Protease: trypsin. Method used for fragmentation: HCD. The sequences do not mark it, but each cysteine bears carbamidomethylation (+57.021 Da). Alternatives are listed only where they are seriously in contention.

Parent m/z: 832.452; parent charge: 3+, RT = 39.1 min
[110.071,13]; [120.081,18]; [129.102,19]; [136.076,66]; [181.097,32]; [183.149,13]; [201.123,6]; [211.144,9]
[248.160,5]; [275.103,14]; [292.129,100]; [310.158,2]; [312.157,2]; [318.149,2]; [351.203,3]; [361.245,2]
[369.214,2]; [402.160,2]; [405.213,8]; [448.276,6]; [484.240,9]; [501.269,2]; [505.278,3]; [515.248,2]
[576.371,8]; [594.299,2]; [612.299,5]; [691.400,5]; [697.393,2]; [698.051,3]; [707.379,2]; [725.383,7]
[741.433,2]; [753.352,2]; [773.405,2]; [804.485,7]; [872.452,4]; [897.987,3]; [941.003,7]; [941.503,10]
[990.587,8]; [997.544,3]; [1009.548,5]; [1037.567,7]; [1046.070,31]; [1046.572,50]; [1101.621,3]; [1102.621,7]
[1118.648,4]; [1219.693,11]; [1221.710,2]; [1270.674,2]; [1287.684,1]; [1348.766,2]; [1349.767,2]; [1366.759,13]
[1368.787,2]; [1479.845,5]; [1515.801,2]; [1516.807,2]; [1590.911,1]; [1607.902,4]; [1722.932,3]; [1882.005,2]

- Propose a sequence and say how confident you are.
  YQIPLSADQLFTQSVLDKSLTK
Estimated confidence: 99%

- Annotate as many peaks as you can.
    292.129 b(2)
  136.076 imm. Y
  1046.572 y(19)++ iso1
  1046.070 y(19)++
  129.102 y(1)-H2O
  120.081 imm. F
  275.103 b(2)-NH3
  1366.759 y(12)
  183.149 internal IP-CO
  1219.693 y(11)
  941.503 y(17)++ iso1
  484.240 internal PLSAD
  211.144 internal IP
  405.213 b(3)
  576.371 y(5)
  990.587 y(9)
  1037.567 y(19)-NH3++
  804.485 y(7)
  1102.621 y(20)++
  941.003 y(17)++
  448.276 y(4)
  201.123 internal LS
  248.160 y(2)
  1479.845 y(13)
  612.299 internal PLSADQ
  691.400 y(6)
  1118.648 y(10)
  1607.902 y(14)
  997.544 y(18)++
  1101.621 y(10)-NH3
  1722.932 y(15)
  402.160 internal SADQ
  369.214 internal PLSA
  361.245 y(3)

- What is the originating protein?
  Probable helicase with zinc finger domain (HELZ, P42694), residues 432 to 453.